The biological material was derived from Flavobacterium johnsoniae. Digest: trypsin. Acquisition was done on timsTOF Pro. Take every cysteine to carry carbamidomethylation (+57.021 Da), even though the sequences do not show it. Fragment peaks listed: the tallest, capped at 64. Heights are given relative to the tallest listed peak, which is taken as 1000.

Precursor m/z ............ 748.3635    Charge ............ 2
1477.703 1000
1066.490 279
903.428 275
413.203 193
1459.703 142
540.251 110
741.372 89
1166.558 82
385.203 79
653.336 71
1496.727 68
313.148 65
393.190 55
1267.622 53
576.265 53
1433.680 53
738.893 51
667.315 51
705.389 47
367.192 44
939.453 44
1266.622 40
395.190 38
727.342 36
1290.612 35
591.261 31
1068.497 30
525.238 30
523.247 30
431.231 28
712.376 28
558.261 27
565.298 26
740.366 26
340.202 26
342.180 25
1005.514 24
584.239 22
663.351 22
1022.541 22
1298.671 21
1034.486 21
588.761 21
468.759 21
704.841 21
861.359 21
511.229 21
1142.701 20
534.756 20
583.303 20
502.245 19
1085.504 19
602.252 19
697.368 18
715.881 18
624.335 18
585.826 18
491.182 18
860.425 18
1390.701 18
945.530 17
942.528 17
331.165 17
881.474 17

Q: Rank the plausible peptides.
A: QTTVYYSIFMDK, near certain, 99%

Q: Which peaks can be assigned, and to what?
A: 1066.490 (y8), 903.428 (y7), 413.203 (b4-NH3), 540.251 (y4), 653.336 (y5), 313.148 (b3-H2O), 1267.622 (y10 13C), 576.265 (b5-NH3), 939.453 (b8-NH3), 1266.622 (y10), 525.238 (y8-NH3^2+), 740.366 (y6), 331.165 (b3)

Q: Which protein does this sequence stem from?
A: Cytochrome c domain-containing protein (SAMN05444388_10530, A0A1M5NKY4), residues 47 to 58.

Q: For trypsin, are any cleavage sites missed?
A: None were missed.

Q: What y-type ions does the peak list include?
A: y4, y5, y6, y7, y8 and y10.

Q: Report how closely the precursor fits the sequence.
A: m/z calculated: 748.3605. Resulting error: +4.0 ppm.